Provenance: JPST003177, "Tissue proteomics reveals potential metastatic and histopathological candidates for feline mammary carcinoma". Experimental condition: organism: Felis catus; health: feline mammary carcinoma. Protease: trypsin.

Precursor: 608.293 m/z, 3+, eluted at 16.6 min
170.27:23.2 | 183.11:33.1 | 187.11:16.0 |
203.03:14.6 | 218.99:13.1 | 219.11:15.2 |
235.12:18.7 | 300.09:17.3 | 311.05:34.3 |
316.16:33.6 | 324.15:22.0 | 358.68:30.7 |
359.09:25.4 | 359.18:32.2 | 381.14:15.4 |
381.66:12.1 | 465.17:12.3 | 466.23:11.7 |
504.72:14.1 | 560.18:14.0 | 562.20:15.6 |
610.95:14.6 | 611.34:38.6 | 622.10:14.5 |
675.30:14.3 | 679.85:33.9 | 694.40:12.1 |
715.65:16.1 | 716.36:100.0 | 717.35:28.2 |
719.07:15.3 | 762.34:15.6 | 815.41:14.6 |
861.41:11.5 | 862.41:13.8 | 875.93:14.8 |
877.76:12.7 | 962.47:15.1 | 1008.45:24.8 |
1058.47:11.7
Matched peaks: 716.36 y6, 358.68 y6²⁺, 815.41 y7, 962.47 y8, 679.85 y12²⁺, 675.30 b6, 762.34 b7, 861.41 b8, 1008.45 b9
Rank 1: FDSDPISVM[+15.9949]VPEEVSR
P(correct): 90%
Lower-ranked matches: none close
Chemical formula: C78H123N19O29S
Calculated mass: 1821.8455 Da
Matched intensity: 31%
Precursor neutral mass: 1821.857 Da
Cleavage: one end was not made by the enzyme